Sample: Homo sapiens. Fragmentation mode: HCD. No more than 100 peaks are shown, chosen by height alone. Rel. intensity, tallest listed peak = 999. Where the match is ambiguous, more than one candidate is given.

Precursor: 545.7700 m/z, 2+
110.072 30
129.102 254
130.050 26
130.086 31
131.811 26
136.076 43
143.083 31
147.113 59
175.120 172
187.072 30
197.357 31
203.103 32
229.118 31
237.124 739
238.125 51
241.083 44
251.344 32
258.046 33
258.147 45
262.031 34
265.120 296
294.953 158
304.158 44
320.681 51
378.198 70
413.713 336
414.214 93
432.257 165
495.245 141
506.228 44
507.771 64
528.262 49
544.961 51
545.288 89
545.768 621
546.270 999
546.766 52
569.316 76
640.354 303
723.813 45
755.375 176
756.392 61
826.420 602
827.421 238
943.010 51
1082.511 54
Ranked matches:
1. TYADAHKER (99%)
Chemical formula: C46H71N15O16
Calculated mass: 1089.5203 Da
Precursor error: +4.7 ppm
Share of listed intensity explained: 64%
Bond coverage: 8 of 8
From protein: Serine/arginine-rich splicing factor 6 (SRSF6, Q13247)
Order not fixed by the main ion series: none
Identified fragments: immonium H 110.072; immonium Y 136.076; y1 175.120; int. AD 187.072; a2 237.124; a2 13C 238.125; int. KE 258.147; b2 265.120; y2 304.158; y5(2+) 320.681; y6(2+) 378.198; y7(2+) 413.713; y7(2+) 13C 414.214; y3 432.257; y8(2+) 495.245; parent(2+) 545.768; y4 569.316; y5 640.354; y6 755.375; y7 826.420; y7 13C 827.421